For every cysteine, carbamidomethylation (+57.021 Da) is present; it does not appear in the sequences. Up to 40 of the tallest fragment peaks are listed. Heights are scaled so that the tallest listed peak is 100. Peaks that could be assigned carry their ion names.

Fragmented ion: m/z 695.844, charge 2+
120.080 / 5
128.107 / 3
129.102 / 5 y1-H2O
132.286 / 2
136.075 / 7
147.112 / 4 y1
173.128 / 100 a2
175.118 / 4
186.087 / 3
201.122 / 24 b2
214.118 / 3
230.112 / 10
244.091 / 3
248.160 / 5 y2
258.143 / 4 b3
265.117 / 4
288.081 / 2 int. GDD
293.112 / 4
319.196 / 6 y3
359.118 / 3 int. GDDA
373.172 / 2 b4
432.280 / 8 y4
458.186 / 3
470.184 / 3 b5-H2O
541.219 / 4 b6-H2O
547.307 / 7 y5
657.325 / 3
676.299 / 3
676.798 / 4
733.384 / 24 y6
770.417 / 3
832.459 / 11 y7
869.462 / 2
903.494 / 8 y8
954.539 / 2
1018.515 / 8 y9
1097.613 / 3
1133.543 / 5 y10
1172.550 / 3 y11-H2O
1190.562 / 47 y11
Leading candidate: SIGDDAVWDLATK
Est. probability: 99%
Neutral mass: 1389.673 Da | Residues whose order the peaks leave open: S1-I2

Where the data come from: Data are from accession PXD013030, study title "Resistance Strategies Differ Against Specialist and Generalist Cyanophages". Sample details: organism: Synechococcus; treatment: cyanophage infection. Protease for the digest: trypsin. Spectra were recorded on Q Exactive using HCD fragmentation.